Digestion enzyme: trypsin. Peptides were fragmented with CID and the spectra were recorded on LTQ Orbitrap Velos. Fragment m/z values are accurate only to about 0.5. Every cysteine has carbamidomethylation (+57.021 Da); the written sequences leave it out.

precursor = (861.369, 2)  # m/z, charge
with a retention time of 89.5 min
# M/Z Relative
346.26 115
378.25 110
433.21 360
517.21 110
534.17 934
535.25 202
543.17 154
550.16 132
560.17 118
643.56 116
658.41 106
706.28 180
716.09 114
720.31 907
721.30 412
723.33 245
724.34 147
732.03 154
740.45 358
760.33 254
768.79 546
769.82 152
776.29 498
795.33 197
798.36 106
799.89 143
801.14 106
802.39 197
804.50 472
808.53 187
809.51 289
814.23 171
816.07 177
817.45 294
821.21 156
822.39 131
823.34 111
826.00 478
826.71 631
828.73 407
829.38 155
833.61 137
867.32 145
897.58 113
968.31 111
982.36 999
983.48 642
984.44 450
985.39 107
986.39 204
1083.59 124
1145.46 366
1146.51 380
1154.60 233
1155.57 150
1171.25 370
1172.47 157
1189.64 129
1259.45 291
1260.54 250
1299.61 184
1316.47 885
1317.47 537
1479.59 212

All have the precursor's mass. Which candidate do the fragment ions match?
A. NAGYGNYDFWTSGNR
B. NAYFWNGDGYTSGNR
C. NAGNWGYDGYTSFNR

Answer: A
How many b and y ions match? 14 for A, 6 for B and 5 for C.

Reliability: very strong, 99%
Peak labels: 346.26 = y3, 433.21 = y4, 517.21 = y5-NH3, 534.17 = y5, 535.25 = y5 M+1, 560.17 = b6-NH3, 720.31 = y6, 721.30 = y6 M+1, 740.45 = y12^2+, 768.79 = y13^2+, 804.50 = y14^2+, 867.32 = y7, 982.36 = y8, 983.48 = y8 M+1, 1145.46 = y9, 1259.45 = y10, 1260.54 = y10 M+1, 1316.47 = y11, 1317.47 = y11 M+1, 1479.59 = y12